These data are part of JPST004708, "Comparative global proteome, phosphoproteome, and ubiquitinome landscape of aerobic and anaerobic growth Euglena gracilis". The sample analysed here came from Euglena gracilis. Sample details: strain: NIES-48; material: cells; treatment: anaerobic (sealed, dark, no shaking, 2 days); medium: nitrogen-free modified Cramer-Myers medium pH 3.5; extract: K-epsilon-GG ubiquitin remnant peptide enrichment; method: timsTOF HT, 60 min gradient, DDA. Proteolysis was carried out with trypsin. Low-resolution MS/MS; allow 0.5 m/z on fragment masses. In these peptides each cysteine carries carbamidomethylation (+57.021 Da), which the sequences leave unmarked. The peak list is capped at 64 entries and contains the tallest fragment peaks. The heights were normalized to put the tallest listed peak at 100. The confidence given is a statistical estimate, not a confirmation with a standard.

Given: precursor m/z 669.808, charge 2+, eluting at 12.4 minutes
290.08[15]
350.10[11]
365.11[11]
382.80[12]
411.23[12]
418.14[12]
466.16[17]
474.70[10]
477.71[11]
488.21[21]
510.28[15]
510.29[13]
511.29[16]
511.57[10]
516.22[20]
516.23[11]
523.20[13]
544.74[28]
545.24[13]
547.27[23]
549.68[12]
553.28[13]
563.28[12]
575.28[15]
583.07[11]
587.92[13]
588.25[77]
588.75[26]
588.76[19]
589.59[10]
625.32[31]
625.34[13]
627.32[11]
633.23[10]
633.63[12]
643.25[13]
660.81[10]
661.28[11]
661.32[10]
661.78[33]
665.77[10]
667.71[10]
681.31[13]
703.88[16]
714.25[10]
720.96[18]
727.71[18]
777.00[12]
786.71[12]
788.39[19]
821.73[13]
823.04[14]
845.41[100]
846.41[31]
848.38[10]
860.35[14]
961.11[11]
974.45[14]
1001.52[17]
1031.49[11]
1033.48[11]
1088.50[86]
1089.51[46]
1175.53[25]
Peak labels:
411.23,y_3+
510.28,y_4+
625.32,y_5+
788.39,y_6+
845.41,y_7+
974.45,y_8+
1031.49,y_9+
516.22,y_9++
1088.50,y_10+
544.74,y_10++
1175.53,y_11+
588.25,y_11++
365.11,b_4+
714.25,b_7+
290.08,b_3-H2O+
466.16,a_5+
660.81,p-H2O++
661.78,p-NH3++
846.41,y_7+ 13C
1089.51,y_10+ 13C
Rank 1: YSGGEGYDVVHR, probability 99%
Modified residues: none; Formula: C58H83N17O20; Theoretical neutral mass: 1337.6000 Da; Cleavages seen: 9 of 11; Order not fixed by the main ion series: V10-R12